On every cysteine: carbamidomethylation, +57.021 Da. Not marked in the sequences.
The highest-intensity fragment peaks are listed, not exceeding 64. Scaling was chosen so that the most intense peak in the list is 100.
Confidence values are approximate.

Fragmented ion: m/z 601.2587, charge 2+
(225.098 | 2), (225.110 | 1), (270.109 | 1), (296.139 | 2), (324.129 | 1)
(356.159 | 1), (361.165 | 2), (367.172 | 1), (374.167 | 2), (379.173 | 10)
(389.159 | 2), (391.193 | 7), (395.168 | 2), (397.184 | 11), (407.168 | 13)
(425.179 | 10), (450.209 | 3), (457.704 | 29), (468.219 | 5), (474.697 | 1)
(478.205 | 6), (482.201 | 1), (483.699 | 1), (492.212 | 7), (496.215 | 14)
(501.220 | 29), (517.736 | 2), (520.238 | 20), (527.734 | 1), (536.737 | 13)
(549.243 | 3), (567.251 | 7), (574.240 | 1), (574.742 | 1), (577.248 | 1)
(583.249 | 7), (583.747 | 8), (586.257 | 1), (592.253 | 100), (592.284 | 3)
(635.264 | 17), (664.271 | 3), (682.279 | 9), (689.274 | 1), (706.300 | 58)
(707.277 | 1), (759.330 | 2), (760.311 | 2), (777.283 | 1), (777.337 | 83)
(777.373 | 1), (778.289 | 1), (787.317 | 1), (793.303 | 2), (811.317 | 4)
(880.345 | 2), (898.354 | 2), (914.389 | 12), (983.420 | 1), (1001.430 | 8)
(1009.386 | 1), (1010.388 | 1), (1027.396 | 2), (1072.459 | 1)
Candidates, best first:
1. EASHAADESER (very strong)
Modified residues: none | Calculated monoisotopic mass: 1200.5007 Da | Bond coverage: 10 of 10 | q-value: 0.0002 | Neutral mass: 1200.503 Da | Cleavage: one end was not made by the enzyme
Marked peaks:
(225.098 | 2) <int. SH>, (225.110 | 1) <unknown>, (270.109 | 1) <b3-H2O>, (296.139 | 2) <unknown>, (324.129 | 1) <unknown>
(356.159 | 1) <unknown>, (361.165 | 2) <unknown>, (367.172 | 1) <int. ASHA>, (374.167 | 2) <y3-NH3>, (379.173 | 10) <unknown>
(389.159 | 2) <unknown>, (391.193 | 7) <y3>, (395.168 | 2) <int. HAAD>, (397.184 | 11) <a4>, (407.168 | 13) <b4-H2O>
(425.179 | 10) <b4>, (450.209 | 3) <unknown>, (457.704 | 29) <y8^2+>, (468.219 | 5) <a5>, (474.697 | 1) <unknown>
(478.205 | 6) <b5-H2O>, (482.201 | 1) <unknown>, (483.699 | 1) <unknown>, (492.212 | 7) <y9-H2O^2+>, (496.215 | 14) <b5>
(501.220 | 29) <y9^2+>, (517.736 | 2) <unknown>, (520.238 | 20) <y4>, (527.734 | 1) <y10-H2O^2+>, (536.737 | 13) <y10^2+>
(549.243 | 3) <b6-H2O>, (567.251 | 7) <b6>, (574.240 | 1) <unknown>, (574.742 | 1) <unknown>, (577.248 | 1) <unknown>
(583.249 | 7) <unknown>, (583.747 | 8) <unknown>, (586.257 | 1) <unknown>, (592.253 | 100) <parent-H2O^2+>, (592.284 | 3) <unknown>
(635.264 | 17) <y5>, (664.271 | 3) <b7-H2O>, (682.279 | 9) <b7>, (689.274 | 1) <y6-NH3>, (706.300 | 58) <y6>
(707.277 | 1) <unknown>, (759.330 | 2) <y7-H2O>, (760.311 | 2) <y7-NH3>, (777.283 | 1) <unknown>, (777.337 | 83) <y7>
(777.373 | 1) <unknown>, (778.289 | 1) <unknown>, (787.317 | 1) <unknown>, (793.303 | 2) <b8-H2O>, (811.317 | 4) <b8>
(880.345 | 2) <b9-H2O>, (898.354 | 2) <b9>, (914.389 | 12) <y8>, (983.420 | 1) <y9-H2O>, (1001.430 | 8) <y9>
(1009.386 | 1) <b10-H2O>, (1010.388 | 1) <b10-H2O iso1>, (1027.396 | 2) <b10>, (1072.459 | 1) <y10>

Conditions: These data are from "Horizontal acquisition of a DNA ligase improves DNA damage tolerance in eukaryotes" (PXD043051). Derived from Adineta vaga. Recorded for this sample: material: whole animal soluble protein extract. Digestion of the proteins employed trypsin. Run on timsTOF Pro.